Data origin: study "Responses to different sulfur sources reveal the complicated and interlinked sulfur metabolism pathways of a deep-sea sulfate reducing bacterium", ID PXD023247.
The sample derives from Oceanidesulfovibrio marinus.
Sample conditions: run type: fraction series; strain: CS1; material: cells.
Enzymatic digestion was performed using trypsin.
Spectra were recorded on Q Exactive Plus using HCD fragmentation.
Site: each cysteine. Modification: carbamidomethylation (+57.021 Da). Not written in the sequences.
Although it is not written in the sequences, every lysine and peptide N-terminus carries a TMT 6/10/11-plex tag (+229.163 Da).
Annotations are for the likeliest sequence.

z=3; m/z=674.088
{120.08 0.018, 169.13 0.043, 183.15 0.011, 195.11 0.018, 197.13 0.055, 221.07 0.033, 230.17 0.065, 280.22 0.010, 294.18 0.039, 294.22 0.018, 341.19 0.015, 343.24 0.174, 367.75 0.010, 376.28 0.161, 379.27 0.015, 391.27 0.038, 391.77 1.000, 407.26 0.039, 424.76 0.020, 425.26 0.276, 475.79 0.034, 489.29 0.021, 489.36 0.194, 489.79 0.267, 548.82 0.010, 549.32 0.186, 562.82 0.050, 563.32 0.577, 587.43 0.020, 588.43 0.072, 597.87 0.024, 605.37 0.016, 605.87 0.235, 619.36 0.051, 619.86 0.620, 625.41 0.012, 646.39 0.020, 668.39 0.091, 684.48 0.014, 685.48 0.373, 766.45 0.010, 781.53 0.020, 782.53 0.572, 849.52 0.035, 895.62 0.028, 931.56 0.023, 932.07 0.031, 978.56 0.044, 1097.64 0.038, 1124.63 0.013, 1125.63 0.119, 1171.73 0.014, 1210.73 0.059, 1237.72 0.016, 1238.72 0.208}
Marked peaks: 376.28 = y1 +K, 489.36 = y2 +I, 588.43 = y3 +V, 685.48 = y4 +P, 343.24 = y4^2+, 782.53 = y5 +P, 391.77 = y5^2+, 895.62 = y6 +L, 1171.73 = y8 +EF, 587.43 = b1 +K, 294.22 = b1^2+, 367.75 = b2^2+ +F, 849.52 = b3 +D, 425.26 = b3^2+, 978.56 = b4 +E, 489.79 = b4^2+, 1125.63 = b5 +F, 563.32 = b5^2+, 1238.72 = b6 +L, 619.86 = b6^2+, 668.39 = b7^2+ +P, 766.45 = b9^2+ +PV, 1097.64 = a5, 1210.73 = a6, 169.13 = int. PV-28, 195.11 = int. PP, 197.13 = int. PV, 294.18 = int. PPV, 407.26 = int. LPPV, 120.08 = immonium F, 230.17 = whole tag
Hits:
* KFDEFLPPVIK	99%
PTMs: only the fixed ones; Elemental formula: C90[13C]12H161N16[15N]3O22; Explained intensity: 85%; Taxon: Oceanidesulfovibrio marinus; Order not shown by the fragments: none